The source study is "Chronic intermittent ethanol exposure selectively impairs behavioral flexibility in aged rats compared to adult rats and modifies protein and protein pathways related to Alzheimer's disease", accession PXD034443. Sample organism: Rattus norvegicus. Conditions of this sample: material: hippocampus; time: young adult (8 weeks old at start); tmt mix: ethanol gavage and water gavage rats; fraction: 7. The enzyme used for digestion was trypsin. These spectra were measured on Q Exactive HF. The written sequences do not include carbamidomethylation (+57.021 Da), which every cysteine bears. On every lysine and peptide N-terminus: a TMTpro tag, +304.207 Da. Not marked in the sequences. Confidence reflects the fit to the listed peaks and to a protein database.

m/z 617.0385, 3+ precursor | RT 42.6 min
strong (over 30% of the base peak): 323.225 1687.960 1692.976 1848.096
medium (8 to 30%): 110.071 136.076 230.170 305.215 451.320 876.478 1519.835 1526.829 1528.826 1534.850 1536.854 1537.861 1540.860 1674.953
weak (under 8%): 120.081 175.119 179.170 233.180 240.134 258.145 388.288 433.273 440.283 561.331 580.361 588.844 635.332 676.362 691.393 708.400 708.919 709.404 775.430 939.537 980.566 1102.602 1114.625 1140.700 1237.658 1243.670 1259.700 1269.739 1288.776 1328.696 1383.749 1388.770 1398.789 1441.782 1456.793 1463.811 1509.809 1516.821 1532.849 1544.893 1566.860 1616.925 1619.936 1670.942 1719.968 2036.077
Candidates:
  QQFKEEK 90%
PTMs: only the fixed ones | Calculated monoisotopic mass: 1848.0927 Da | Error: +0.5 ppm | Bonds covered: 6 of 6 | Source protein: Integrin alpha-7 (Itga7, Q63258) | Protein positions: 1087-1093 | Organism: Rattus norvegicus | Neutral mass: 1848.094 Da
Annotated peaks:
* 451.320 = y1
* 580.361 = y2
* 709.404 = y3
* 1288.776 = y5
* 708.919 = y6(2+)
* 433.273 = b1
* 561.331 = b2
* 708.400 = b3
* 1140.700 = b4
* 1269.739 = b5
* 1398.789 = b6
* 691.393 = y3-H2O
* 120.081 = Imm-F
* 305.215 = tag ion